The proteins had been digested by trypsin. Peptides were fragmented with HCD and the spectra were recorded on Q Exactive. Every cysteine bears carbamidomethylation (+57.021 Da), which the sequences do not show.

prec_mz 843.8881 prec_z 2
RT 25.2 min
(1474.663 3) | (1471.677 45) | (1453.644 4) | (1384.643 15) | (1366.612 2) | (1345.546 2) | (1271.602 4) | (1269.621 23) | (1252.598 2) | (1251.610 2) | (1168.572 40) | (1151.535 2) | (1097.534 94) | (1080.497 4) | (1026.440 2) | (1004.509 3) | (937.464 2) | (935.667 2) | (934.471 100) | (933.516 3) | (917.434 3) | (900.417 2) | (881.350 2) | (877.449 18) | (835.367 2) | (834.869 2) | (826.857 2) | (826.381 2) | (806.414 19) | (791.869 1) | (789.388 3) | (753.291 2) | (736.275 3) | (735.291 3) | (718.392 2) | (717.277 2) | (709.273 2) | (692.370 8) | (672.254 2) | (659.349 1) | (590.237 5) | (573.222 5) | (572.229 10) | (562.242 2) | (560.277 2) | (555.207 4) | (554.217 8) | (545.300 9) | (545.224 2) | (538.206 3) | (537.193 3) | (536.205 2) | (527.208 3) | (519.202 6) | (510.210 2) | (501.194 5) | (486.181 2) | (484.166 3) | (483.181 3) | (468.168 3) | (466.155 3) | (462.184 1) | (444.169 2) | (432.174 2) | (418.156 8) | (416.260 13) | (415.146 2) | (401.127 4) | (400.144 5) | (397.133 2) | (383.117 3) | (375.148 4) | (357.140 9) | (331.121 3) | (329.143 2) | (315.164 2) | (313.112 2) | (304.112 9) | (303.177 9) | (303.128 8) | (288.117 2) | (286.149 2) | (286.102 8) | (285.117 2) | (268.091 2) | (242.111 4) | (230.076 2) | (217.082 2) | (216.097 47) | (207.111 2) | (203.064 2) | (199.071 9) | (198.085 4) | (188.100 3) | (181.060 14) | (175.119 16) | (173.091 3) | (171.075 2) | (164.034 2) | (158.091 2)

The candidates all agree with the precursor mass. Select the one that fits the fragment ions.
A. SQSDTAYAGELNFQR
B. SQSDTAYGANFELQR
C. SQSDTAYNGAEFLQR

B
The b and y ion matches total 16 for A, 18 for B and 16 for C.

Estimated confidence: 99%
What each peak is: 934.471 y8 | 1097.534 y9 | 216.097 b2 | 1471.677 y13 | 1168.572 y10 | 1269.621 y11 | 806.414 y6 | 877.449 y7 | 175.119 y1 | 1384.643 y12 | 416.260 y3 | 572.229 b6-H2O | 545.300 y4 | 304.112 internal SDT | 199.071 b2-NH3 | 303.177 y2 | 418.156 b4 | 692.370 y5 | 303.128 b3 | 286.102 b3-NH3 | 519.202 b5 | 590.237 b6 | 400.144 b4-H2O | 501.194 b5-H2O | 375.148 internal SDTA | 401.127 b4-NH3 | 1080.497 y9-NH3 | 198.085 b2-H2O | 331.121 internal QSD | 735.291 b7-H2O | 188.100 a2 | 789.388 y6-NH3 | 173.091 internal TA | 736.275 b7-NH3 | 203.064 internal SD | 285.117 b3-H2O | 217.082 internal DT | 1252.598 y11-NH3 | 835.367 prec-NH3++ | 1251.610 y11-H2O | 286.149 y2-NH3 | 313.112 internal QSD-H2O | 158.091 y1-NH3 | 432.174 internal QSDT | 288.117 internal DTA | 1151.535 y10-NH3 | 562.242 a6